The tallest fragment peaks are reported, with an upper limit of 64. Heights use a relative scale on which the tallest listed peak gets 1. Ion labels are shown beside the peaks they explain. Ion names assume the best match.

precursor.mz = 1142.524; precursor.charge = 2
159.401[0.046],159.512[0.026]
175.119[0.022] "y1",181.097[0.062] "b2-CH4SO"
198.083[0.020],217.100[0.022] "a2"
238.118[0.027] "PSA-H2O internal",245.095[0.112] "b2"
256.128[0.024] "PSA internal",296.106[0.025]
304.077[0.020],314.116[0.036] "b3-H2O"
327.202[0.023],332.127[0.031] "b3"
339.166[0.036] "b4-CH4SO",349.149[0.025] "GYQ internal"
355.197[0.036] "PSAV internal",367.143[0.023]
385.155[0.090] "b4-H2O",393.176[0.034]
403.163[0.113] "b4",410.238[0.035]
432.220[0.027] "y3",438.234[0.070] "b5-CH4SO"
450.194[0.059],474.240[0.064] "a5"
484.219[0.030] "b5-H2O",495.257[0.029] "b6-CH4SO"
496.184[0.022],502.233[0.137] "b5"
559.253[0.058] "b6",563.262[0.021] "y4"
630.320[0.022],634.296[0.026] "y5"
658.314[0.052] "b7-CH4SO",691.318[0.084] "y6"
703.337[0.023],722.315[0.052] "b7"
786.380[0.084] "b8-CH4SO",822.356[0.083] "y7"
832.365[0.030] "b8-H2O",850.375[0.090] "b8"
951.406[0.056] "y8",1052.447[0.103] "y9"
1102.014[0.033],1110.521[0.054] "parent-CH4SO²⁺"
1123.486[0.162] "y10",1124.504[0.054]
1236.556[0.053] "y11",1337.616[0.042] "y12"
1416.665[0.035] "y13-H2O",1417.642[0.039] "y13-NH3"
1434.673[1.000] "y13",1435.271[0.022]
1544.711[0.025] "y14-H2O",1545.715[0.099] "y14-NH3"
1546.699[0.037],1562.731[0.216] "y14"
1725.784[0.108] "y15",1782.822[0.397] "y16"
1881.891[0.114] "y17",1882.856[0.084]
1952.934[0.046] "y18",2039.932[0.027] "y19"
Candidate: M[Oxidation]PSAVGYQPTLATEMGAMQER (secure)
Modified residues: oxidation on M1
Chemical formula: C95H154N26O33S3
Calculated mass: 2283.0334 Da
Matched intensity: 87%
Neutral mass: 2283.033 Da
Order not fixed by the main ion series: M1-P2, Q19-E20

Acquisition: Biological source: Maribacter sp. MAR_2009_72. Recorded for this sample: strain: MAR_2009_72 (DSM 29384); material: cells; medium: HaHa_100V with 0.3 g/L casamino acids; treatment: galactose; dose: 2 g/L; time: harvest at OD600 0.25. Enzymatic digestion was performed using trypsin. The spectra come from Q Exactive HF, and fragmentation was by HCD.